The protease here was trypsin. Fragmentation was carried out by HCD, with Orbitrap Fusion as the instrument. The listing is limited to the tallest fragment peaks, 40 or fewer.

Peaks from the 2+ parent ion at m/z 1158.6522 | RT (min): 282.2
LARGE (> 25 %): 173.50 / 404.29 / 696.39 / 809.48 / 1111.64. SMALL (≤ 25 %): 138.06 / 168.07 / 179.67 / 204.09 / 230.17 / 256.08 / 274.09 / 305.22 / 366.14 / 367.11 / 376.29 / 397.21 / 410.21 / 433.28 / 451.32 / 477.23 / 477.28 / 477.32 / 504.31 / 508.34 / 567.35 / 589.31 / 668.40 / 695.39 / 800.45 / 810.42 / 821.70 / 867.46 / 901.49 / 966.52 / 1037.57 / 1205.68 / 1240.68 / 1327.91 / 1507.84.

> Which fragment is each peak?
451.32 = y(1) | 508.34 = y(2) | 800.45 = y(4) | 1111.64 = y(7) | 1240.68 = y(8) | 1507.84 = y(11) | 404.29 = b(1) | 567.35 = b(2) | 696.39 = b(3) | 809.48 = b(4) | 1205.68 = b(8) | 376.29 = a(1) | 668.40 = a(3) | 397.21 = internal EIPG | 305.22 = tag ion

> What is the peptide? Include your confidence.
(tmtpro)-VYEIPGLEPITYEGK(tmtpro) - 99%

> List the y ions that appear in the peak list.
y1, y2, y4, y7, y8 and y11.

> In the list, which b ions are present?
b1, b2, b3, b4 and b8.